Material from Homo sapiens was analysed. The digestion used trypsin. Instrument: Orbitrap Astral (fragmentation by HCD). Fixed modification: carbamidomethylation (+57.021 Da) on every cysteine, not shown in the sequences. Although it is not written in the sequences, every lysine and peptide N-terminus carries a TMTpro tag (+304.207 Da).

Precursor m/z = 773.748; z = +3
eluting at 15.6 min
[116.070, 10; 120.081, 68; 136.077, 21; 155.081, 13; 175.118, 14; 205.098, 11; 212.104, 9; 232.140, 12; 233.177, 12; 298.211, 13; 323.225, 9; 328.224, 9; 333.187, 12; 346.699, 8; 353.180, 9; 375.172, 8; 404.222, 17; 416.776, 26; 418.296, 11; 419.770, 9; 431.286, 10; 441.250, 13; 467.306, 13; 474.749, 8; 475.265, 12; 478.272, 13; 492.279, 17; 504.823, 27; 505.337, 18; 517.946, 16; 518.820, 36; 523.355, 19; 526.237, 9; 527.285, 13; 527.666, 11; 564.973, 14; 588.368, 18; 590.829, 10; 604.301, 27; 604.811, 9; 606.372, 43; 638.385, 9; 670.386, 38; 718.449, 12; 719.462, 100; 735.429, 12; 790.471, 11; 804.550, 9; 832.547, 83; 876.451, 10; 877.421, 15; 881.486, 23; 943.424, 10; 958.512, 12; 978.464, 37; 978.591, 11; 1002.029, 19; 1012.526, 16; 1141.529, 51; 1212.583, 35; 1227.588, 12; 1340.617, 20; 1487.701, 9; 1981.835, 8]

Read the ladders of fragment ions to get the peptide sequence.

The neutral mass is 2318.222 Da for the 3+ precursor at m/z 773.748.

y series read C-terminus first; origin at water plus a proton (19.018):
y1 175.118: +156.100 = R
y2 232.140: +57.022 = G
y3 333.187: +101.047 = T
y4 404.222: +71.035 = A
y5 475.265: +71.043 = A
y6 604.301: +129.036 = E
y8 877.421: +273.120 = a gap that may be C(+57.02) + L/I, or S + W (this step gives no order)
y9 978.464: +101.043 = T
y10 1141.529: +163.065 = Y
y11 1212.583: +71.054 = A
y 1487.701: +275.118 = a gap that may be F + Q (this step gives no order)
Remainder from the last y ion to MH+: 831.53 = a gap, left open

From a start of one proton (1.007), the b ions read from the N-terminal end:
b1 418.296: +417.289 = L/I with the terminal +304.21
b2 505.337: +87.041 = S
b3 606.372: +101.035 = T
b4 719.462: +113.090 = L/I
b5 832.547: +113.085 = L/I

Putting the steps together: LSTLL[275.118 Da]AYT[273.120 Da]EAATGR. This is not a full sequence. L is written for L/I.

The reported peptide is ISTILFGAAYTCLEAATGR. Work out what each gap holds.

The gap of 275.118 is FGA, calculated 275.127.
The gap of 273.120 is C(cam)L, calculated 273.115.
The peptide's calculated mass is 2318.227 Da.

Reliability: 99%
Assigned peaks: 120.081 imm(F), 136.077 imm(Y), 175.118 y1, 205.098 internal FG, 232.140 y2, 328.224 internal TIL, 333.187 y3, 375.172 internal TCL, 404.222 y4, 418.296 b1, 475.265 y5, 505.337 b2, 588.368 b3-H2O, 604.301 y6, 606.372 b3, 719.462 b4, 804.550 a5, 832.547 b5, 877.421 y8, 978.464 y9, 1141.529 y10, 1212.583 y11, 1340.617 y13, 1487.701 y14